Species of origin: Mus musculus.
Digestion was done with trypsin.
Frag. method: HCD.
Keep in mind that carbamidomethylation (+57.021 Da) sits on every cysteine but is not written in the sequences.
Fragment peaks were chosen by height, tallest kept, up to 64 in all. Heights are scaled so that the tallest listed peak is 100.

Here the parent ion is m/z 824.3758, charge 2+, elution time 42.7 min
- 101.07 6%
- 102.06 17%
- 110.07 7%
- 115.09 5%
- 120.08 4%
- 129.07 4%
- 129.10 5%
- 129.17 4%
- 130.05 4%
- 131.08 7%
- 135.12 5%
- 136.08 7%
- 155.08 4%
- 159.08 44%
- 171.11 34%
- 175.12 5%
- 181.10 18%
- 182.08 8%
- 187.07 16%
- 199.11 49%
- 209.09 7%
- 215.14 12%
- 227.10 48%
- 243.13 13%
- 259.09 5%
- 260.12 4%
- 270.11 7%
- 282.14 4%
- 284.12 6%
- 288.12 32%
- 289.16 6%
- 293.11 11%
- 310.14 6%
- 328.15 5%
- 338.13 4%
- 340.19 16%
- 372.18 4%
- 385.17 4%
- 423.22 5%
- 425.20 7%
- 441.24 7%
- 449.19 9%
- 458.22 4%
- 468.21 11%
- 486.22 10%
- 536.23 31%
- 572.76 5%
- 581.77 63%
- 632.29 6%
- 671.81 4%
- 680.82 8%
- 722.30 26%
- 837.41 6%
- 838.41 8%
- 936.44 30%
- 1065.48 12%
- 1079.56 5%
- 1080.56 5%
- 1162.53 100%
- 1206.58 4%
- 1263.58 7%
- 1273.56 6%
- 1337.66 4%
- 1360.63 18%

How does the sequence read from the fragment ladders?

The 2+ precursor at m/z 824.3758 corresponds to a neutral mass of 1646.737 Da.

y series read C-terminus first; origin at water plus a proton (19.018):
y1 175.12: +156.10 = R
y(n) 289.16: +114.04 = maybe N, or G + G
y(n) 449.19: +160.03 = C(+57.02)
y(n) 536.23: +87.04 = S
y(n) 722.30: +186.07 = W
y(n) 936.44: +214.14 = a gap, perhaps L/I + T
y(n) 1065.48: +129.04 = E
y(n) 1162.53: +97.05 = P
y(n) 1263.58: +101.05 = T
y(n) 1360.63: +97.05 = P
Last y ion to whole peptide (MH+): 287.11 = a gap, perhaps T + W

Start at 1.007 (a proton) and follow the b series from the N-terminus:
b2 159.08: +158.07 = a gap, perhaps A + S, or G + T
b3 288.12: +129.04 = E
b4 385.17: +97.05 = P
b5 486.22: +101.05 = T

Together the steps give <gap 158.07>EPTPE<gap 214.14>WSC<gap 114.04>R, with each open stretch written as its mass.

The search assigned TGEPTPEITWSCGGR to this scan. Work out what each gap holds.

158.07: TG, 158.069 by calculation
214.14: IT, 214.132 by calculation
114.04: GG, 114.043 by calculation
Calculated mass 1646.736 Da; observed 1646.737 Da.

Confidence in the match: secure, 99%
Assignments:
  102.06 immonium E
  131.08 a2
  159.08 b2
  171.11 int(PT-CO)
  175.12 y1
  181.10 int(PT-H2O)
  187.07 int(GE)
  199.11 int(PT)
  209.09 int(EP-H2O)
  215.14 int(IT)
  227.10 int(EP)
  243.13 int(EI)
  260.12 a3
  270.11 b3-H2O
  284.12 int(GEP)
  288.12 b3
  289.16 y3
  310.14 int(EPT-H2O)
  328.15 int(EPT)
  340.19 int(PEI)
  385.17 b4
  425.20 int(EPTP)
  441.24 int(TPEI)
  449.19 y4
  458.22 a5
  468.21 b5-H2O
  486.22 b5
  536.23 y5
  572.76 y10-H2O^2
  581.77 y10^2
  632.29 y11^2
  671.81 y12-H2O^2
  680.82 y12^2
  722.30 y6
  936.44 y8
  1065.48 y9
  1162.53 y10
  1263.58 y11
  1360.63 y12